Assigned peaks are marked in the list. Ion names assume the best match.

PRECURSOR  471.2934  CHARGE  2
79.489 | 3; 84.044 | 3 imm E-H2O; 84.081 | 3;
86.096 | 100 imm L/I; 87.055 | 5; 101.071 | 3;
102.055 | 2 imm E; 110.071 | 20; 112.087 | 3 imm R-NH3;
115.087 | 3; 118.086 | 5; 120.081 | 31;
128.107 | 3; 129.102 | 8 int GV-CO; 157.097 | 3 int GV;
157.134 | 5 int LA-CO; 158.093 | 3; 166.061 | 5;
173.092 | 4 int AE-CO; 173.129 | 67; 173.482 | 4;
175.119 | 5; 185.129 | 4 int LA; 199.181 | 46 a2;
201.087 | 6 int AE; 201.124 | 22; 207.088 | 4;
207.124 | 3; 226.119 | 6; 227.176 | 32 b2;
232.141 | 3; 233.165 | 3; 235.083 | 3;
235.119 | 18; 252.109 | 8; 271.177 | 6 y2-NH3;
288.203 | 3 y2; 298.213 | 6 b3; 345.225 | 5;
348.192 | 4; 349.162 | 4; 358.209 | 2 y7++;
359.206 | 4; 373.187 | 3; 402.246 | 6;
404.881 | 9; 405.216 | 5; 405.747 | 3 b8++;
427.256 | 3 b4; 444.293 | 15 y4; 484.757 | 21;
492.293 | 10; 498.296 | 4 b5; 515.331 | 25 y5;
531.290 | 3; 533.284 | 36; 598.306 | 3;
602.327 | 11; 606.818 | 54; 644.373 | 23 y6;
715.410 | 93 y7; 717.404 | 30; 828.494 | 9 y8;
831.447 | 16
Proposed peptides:
1) LLAEAGVRL [99%]
Error: +1.8 ppm
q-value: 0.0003
Species: Homo sapiens
Measured neutral mass: 940.572 Da
Residues the ladder does not order: G6-V7
Looks chimeric with: SLFPHNPQFIGR (3+), giving 175.119 is y1; 201.124 is b2; 232.141 is y2; 345.225 is y3; 348.192 is b3; 492.293 is y4; 717.404 is y6; 831.447 is y7

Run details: The sample under study is from Homo sapiens. Experimental condition: run type: fraction series; strain: SK-N-MC expressing HLA-A*02:01; material: cells; health: Ewing sarcoma; treatment: interferon gamma; dose: 100 IU/mL; time: 24 h; extract: HLA class I peptides (bb7.2 immunoprecipitation); fraction: 2. Which protease was used? None; the peptides were measured undigested. The measurements used Orbitrap Fusion as the mass spectrometer and HCD for fragmentation.